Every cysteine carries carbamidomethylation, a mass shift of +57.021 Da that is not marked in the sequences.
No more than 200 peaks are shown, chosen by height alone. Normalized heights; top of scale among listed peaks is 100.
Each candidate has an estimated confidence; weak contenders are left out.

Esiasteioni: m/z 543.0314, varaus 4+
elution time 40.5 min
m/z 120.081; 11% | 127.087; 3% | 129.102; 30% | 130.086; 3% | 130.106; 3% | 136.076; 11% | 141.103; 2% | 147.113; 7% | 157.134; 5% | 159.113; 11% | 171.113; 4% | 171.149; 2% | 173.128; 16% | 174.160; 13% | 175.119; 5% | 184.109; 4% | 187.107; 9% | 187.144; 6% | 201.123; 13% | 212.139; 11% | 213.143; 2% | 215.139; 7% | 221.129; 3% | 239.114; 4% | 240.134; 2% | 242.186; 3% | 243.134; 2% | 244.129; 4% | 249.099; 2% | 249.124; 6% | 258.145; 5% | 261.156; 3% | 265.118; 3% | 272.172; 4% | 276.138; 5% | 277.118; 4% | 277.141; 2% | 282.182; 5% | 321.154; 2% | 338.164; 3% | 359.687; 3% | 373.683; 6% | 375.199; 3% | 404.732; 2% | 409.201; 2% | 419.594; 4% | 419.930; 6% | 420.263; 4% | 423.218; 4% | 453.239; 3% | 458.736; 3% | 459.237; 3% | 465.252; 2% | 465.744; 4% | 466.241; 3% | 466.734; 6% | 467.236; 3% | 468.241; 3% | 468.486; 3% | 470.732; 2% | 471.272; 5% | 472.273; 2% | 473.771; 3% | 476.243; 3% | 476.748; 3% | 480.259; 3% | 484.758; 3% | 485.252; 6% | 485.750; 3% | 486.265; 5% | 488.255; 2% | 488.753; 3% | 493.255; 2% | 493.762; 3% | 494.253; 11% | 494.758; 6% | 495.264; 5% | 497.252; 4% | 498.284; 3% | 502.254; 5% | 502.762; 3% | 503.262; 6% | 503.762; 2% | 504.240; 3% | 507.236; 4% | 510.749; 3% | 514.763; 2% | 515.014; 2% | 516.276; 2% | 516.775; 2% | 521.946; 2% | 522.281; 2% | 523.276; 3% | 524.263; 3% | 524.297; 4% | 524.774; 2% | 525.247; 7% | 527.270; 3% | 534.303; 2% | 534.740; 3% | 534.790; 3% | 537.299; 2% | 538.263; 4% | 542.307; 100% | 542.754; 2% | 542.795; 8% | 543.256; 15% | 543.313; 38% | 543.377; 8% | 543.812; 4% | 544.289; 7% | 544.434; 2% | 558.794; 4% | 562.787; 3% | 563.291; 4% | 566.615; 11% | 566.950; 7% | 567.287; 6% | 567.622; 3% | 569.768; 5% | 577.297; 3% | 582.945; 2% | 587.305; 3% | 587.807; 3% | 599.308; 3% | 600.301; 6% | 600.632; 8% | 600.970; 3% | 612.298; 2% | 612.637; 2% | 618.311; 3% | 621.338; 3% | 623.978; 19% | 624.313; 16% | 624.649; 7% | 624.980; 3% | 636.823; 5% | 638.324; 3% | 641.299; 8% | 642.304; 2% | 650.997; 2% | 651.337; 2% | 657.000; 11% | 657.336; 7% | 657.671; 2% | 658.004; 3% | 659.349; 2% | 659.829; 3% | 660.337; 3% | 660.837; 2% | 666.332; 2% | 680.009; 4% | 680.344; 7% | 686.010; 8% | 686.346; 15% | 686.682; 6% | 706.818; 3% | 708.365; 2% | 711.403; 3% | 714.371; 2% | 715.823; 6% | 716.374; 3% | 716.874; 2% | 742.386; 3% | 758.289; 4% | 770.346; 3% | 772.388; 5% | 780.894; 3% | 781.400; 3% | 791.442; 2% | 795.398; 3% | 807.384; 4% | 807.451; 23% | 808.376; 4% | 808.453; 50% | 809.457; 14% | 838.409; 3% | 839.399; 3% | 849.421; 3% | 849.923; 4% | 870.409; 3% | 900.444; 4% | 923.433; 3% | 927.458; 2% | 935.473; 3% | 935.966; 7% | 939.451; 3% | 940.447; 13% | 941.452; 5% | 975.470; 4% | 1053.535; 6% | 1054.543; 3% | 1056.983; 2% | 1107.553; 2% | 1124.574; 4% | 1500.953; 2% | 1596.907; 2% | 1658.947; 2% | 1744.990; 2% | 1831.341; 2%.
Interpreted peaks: 147.113 -> y1 +K | 261.156 -> y2 +N | 375.199 -> y3 +N | 504.240 -> y4 +E | 641.299 -> y5 +H | 321.154 -> y5 2+ | 770.346 -> y6 +E | 940.447 -> y8 +GL | 470.732 -> y8 2+ | 1053.535 -> y9 +L | 527.270 -> y9 2+ | 1124.574 -> y10 +A | 562.787 -> y10 2+ | 659.829 -> y12 2+ +GH | 716.374 -> y13 2+ +L | 780.894 -> y14 2+ +E | 849.421 -> y15 2+ +H | 566.615 -> y15 3+ | 600.301 -> y16 3+ +T | 935.473 -> y17 2+ +A | 623.978 -> y17 3+ | 657.000 -> y18 3+ +V | 686.010 -> y19 3+ +S | 514.763 -> y19 4+ | 201.123 -> b2 +LS | 523.276 -> b10 2+ | 558.794 -> b11 2+ +A | 129.102 -> y1-H2O | 130.086 -> y1-NH3 | 244.129 -> y2-NH3 | 923.433 -> y8-NH3 | 1107.553 -> y10-NH3 | 772.388 -> y14-NH3 2+ | 282.182 -> b3-H2O | 173.128 -> a2 | 240.134 -> SVA-H2O internal | 258.145 -> SVA internal | 130.106 -> y1-H2O isotope | 515.014 -> y19 4+ isotope | 563.291 -> y10 2+ isotope | 566.950 -> y15 3+ isotope | 567.287 -> y15 3+ 2nd isotope | 567.622 -> y15 3+ 3rd isotope | 600.632 -> y16 3+ isotope | 600.970 -> y16 3+ 2nd isotope | 624.313 -> y17 3+ isotope | 624.649 -> y17 3+ 2nd isotope | 624.980 -> y17 3+ 3rd isotope | 642.304 -> y5 isotope | 657.336 -> y18 3+ isotope | 657.671 -> y18 3+ 2nd isotope | 658.004 -> y18 3+ 3rd isotope | 686.346 -> y19 3+ isotope | 686.682 -> y19 3+ 2nd isotope | 716.874 -> y13 2+ isotope | 781.400 -> y14 2+ isotope | 849.923 -> y15 2+ isotope | 935.966 -> y17 2+ isotope | 941.452 -> y8 isotope | 1054.543 -> y9 isotope
Best candidate: LSVATHELGHALGLEHENNK
ID confidence: 0.99
Lower-ranked matches: none
Mods: none | Chemical formula: C93H149N29O31 | Calculated monoisotopic mass: 2168.0974 Da | Precursor error: -0.4 ppm | Bonds covered: 17 of 19 | Measured neutral mass: 2168.096 Da

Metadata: The digest was prepared with trypsin. The instrument was Q Exactive HF.